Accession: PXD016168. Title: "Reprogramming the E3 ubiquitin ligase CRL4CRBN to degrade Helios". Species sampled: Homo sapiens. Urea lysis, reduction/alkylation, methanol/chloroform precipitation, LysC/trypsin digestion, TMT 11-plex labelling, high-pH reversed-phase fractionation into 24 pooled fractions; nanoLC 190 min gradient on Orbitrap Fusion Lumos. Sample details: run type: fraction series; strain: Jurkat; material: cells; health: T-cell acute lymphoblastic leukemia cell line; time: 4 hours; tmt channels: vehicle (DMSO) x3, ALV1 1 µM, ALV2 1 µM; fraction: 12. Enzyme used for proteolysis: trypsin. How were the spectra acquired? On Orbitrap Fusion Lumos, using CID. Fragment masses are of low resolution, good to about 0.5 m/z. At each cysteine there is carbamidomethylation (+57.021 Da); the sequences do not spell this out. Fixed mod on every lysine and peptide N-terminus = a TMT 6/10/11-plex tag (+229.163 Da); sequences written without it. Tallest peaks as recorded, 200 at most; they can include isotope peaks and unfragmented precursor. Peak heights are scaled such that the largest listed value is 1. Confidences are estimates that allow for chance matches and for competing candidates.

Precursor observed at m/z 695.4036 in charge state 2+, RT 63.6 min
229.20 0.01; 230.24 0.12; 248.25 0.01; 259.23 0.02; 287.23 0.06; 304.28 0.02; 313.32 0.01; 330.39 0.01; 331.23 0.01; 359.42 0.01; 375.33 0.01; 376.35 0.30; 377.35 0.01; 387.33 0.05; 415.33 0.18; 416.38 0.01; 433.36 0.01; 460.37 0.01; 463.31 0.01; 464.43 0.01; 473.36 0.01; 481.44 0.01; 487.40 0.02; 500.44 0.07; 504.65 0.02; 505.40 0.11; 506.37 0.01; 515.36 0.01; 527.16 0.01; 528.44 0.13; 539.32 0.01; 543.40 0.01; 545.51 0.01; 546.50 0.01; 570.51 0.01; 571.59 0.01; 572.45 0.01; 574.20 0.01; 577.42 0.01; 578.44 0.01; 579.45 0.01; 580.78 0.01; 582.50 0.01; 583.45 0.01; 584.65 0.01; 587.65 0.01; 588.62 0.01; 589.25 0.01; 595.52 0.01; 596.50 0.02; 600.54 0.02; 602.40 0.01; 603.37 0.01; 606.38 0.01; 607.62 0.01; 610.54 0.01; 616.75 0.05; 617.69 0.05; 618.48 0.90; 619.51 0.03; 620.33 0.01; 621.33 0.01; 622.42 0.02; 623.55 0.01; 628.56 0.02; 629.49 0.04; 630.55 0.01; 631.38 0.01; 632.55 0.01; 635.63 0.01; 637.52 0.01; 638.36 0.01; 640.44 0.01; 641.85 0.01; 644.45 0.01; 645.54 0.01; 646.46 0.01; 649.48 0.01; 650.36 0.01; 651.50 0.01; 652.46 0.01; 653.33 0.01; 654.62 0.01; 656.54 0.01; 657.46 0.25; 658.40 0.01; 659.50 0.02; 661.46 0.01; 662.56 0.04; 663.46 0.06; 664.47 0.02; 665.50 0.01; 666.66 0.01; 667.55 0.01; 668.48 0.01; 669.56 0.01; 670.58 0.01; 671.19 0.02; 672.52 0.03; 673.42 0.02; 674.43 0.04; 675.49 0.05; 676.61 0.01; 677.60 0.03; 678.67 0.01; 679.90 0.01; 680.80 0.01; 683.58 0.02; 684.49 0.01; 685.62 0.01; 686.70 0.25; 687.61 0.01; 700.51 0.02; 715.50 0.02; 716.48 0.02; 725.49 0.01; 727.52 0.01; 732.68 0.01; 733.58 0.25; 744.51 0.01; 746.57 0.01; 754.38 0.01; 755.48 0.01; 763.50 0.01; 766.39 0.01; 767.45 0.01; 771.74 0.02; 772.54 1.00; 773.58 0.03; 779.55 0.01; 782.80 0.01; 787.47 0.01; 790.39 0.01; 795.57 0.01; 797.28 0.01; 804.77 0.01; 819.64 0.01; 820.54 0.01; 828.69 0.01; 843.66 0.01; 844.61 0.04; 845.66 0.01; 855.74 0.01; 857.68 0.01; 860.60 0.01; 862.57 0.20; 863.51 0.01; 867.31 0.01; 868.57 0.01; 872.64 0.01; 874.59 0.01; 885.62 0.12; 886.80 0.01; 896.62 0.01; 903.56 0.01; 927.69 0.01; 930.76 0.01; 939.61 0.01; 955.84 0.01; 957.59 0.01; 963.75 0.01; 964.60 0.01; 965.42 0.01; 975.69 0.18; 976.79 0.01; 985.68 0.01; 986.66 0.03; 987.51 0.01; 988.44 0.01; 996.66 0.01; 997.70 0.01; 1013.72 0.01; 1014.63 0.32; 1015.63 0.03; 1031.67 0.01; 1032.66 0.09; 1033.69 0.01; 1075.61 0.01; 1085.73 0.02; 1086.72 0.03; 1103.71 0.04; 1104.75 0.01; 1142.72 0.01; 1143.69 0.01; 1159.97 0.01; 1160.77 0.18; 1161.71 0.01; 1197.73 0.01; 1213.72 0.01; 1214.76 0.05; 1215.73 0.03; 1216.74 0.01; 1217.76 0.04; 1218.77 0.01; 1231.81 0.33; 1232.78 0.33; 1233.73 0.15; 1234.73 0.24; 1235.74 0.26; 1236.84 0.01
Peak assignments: 376.35 -> y1 +K, 505.40 -> y2 +E, 618.48 -> y3 +L, 733.58 -> y4 +D, 862.57 -> y5 +E, 975.69 -> y6 +L, 1103.71 -> y7 +Q, 287.23 -> b1 +G, 415.33 -> b2 +Q, 528.44 -> b3 +L, 657.46 -> b4 +E, 772.54 -> b5 +D, 885.62 -> b6 +L, 1014.63 -> b7 +E, 715.50 -> y4-H2O, 844.61 -> y5-H2O, 1086.72 -> y7-NH3, 387.33 -> a2, 500.44 -> a3, 629.49 -> a4, 986.66 -> a7, 686.70 -> prec-H2O++, 377.35 -> y1 isotope, 416.38 -> b2 isotope, 506.37 -> y2 isotope, 619.51 -> y3 isotope, 658.40 -> b4 isotope, 773.58 -> b5 isotope, 845.66 -> y5-H2O isotope, 863.51 -> y5 isotope, 886.80 -> b6 isotope, 976.79 -> y6 isotope, 1015.63 -> b7 isotope, 1104.75 -> y7 isotope
Leading candidate: GQLEDLEK
How sure: secure, 99%
Modified residues: only the fixed ones | Formula: C55[13C]8H106N12[15N]2O20 | Monoisotopic mass: 1388.7917 Da | Error: +0.7 ppm | Explained intensity: 58% | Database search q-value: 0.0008 | Protein: Girdin (CCDC88A, Q3V6T2) | Organism: Homo sapiens